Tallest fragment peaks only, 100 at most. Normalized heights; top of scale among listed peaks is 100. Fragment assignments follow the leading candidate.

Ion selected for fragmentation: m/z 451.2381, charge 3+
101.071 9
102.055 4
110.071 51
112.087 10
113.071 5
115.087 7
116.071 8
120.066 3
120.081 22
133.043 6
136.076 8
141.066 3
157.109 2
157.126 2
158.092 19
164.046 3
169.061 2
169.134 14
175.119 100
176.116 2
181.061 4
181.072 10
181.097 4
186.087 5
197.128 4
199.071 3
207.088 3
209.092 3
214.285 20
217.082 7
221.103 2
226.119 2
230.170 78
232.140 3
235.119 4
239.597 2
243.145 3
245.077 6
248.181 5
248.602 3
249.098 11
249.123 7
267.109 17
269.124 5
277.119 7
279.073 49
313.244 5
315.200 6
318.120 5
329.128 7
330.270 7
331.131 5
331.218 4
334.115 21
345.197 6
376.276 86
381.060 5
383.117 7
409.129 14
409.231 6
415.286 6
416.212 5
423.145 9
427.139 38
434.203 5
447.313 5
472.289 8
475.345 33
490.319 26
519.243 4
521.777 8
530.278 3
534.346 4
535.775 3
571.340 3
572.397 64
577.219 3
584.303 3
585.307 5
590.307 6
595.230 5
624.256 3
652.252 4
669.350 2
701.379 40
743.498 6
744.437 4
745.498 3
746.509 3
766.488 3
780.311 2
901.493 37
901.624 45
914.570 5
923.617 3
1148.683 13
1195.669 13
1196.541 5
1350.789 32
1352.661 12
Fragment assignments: 376.28 is y1 +K[TMT6plex] | 475.35 is y2 +V | 572.40 is y3 +P | 267.11 is b2 +EH | 427.14 is b3 +C[Carbamidomethyl] | 595.23 is b5 +PA | 652.25 is b6 +G | 780.31 is b7 +Q | 249.10 is b2-H2O | 409.13 is b3-H2O | 577.22 is b5-H2O | 102.06 is a1 | 624.26 is a6 | 226.12 is int(PAG) | 329.13 is int(C[Carbamidomethyl]PA) | 101.07 is immonium Q | 110.07 is immonium H | 133.04 is immonium C(cam) | 230.17 is intact tag
Sequence: EHC[Carbamidomethyl]PAGQPVK[TMT6plex] [high]
Molecular formula: C55[13C]4H95N16[15N]O17S
Backbone bonds with an ion: 7 of 9
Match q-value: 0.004
Source protein: Pre-mRNA-processing-splicing factor 8 (PRPF8, Q6P2Q9)
Protein positions: 433-442
Stretches of unproven order: E1-H2, P4-A5

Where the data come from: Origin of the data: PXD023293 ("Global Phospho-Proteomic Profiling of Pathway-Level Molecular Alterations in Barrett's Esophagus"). Organism: Homo sapiens. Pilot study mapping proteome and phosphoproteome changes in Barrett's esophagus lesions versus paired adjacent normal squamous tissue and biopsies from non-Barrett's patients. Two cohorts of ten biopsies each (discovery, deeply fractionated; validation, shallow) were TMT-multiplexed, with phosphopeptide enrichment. Conditions of this sample: material: esophageal biopsy; multiplexed: Barrett's esophagus, paired adjacent normal and non-Barrett's control biopsies. The peptides result from digestion with trypsin. These spectra were measured on Q Exactive HF-X. Where isotope peaks gave a fragment's charge, it was converted to its singly charged m/z.